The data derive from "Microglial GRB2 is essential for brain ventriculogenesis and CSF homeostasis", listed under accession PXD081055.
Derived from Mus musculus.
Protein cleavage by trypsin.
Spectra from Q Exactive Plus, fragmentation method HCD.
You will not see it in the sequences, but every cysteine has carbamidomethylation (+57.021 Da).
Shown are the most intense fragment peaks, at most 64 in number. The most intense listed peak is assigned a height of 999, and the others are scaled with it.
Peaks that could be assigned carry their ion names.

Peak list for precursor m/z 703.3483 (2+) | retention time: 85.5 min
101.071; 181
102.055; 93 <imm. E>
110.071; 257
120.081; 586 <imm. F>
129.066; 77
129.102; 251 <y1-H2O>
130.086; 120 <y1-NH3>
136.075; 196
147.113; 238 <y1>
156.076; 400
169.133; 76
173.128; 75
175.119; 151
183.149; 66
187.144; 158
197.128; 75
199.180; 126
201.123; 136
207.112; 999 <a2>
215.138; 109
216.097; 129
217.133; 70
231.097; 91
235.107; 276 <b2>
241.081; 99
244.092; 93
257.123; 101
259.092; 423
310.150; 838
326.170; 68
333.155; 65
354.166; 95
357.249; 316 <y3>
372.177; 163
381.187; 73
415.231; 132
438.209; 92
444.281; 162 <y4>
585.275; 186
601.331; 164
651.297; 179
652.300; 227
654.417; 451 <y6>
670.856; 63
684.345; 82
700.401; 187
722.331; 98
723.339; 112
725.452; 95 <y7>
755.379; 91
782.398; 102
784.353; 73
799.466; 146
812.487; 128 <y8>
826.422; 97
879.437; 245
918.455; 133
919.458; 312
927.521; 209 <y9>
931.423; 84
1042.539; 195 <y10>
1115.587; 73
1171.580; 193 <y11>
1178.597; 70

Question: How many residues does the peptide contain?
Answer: 13 residues in total.

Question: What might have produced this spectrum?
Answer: SFEDDSAPLSPLK
Probability: 99%

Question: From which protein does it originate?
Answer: Gamma-adducin (Add3, Q9QYB5), residues 414 to 426.

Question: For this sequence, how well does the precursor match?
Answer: The error is +3.4 ppm relative to the theoretical m/z of 703.3459.

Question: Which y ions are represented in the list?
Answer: y1, y3, y4, y6, y7, y8, y9, y10 and y11.

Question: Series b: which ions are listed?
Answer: b2.